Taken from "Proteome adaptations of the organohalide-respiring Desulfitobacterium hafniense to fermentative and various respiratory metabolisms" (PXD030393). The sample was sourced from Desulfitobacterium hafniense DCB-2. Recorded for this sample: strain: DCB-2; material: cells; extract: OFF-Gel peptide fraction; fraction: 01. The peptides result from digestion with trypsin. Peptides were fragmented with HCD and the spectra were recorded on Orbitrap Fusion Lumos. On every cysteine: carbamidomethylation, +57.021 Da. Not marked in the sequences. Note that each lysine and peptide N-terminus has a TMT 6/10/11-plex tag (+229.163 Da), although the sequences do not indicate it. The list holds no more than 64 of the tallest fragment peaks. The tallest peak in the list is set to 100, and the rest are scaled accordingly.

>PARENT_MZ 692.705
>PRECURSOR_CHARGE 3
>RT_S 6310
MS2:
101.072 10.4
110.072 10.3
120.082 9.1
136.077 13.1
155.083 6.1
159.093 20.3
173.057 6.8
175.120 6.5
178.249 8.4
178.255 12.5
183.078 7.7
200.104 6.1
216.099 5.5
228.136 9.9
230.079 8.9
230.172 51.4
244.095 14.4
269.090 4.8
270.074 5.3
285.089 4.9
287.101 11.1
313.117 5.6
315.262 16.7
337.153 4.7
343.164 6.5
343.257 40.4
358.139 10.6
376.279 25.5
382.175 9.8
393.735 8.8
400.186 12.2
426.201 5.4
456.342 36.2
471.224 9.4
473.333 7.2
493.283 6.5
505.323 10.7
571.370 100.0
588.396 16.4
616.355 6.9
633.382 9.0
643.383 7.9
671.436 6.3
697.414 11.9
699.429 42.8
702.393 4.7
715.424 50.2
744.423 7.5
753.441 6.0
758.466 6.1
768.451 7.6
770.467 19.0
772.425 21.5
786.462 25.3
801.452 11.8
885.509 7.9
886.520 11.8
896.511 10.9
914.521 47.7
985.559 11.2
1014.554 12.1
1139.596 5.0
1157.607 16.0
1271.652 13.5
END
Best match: LWNELEWDQQEK
Probability correct: 99%
Competing matches: -
Modified residues: only the fixed ones; Theoretical neutral mass: 2075.0730 Da; Explained intensity: 25%; Bond coverage: 8 of 11; Protein: 4Fe-4S ferredoxin iron-sulfur binding domain protein (Dhaf_4620, B8FXM0); Protein positions: 24-35; Observed mass: 2075.093 Da
What each peak is: 101.072: Imm-Q, 159.093: Imm-W, 230.172: intact tag, 315.262: a1, 343.257: b1, 376.279: y1, 505.323: y2, 616.355: y3-NH3, 633.382: y3, 643.383: b3, 772.425: b4, 885.509: b5, 1014.554: b6